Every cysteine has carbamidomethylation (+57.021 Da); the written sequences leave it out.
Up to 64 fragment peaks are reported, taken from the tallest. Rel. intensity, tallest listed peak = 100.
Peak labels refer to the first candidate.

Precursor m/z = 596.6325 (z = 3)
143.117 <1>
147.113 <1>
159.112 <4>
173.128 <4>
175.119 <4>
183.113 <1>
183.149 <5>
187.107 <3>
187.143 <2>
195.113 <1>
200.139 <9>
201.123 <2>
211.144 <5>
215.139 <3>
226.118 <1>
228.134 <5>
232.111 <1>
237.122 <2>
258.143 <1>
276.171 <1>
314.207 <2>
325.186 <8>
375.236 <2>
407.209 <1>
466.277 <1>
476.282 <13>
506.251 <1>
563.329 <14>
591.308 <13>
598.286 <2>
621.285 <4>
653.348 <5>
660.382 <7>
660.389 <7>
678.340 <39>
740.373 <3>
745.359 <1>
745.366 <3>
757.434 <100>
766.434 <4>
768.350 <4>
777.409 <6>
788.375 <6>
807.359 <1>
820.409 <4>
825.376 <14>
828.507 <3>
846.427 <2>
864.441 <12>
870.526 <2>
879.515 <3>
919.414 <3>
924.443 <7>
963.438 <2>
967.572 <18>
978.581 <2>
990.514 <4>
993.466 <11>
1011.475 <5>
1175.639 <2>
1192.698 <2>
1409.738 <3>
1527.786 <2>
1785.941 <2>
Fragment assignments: y1 175.12, y3 375.24, y4 476.28, y5 591.31, y6 678.34, y7 777.41, y8 864.44, b5 621.29, b6 768.35, b7 825.38, b8 924.44, b9 1011.48, y8-H2O 846.43, b7-H2O 807.36, b9-H2O 993.47
Peptide matches:
1) KYVDDFGVSVSN(+0.98)TISR, almost certain
Modified residues: deamidation on N12
Elemental formula: C78H122N20O28
Monoisotopic mass: 1786.8737 Da
Precursor error: +1.1 ppm
Intensity explained: 34%
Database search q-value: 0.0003
Source protein: Exostosin-2 (EXT2, Q93063)
Position in protein: 113-128
Species: Homo sapiens
Residues whose order the peaks leave open: K1-D5, I14-S15

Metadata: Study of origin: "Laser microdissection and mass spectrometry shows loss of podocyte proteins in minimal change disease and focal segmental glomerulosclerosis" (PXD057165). Sample source (organism): Homo sapiens. Experimental condition: material: kidney glomeruli (laser-microdissected, FFPE biopsy); clinical group: membranous nephropathy. Proteolytic enzyme: trypsin. Which instrument? Q Exactive.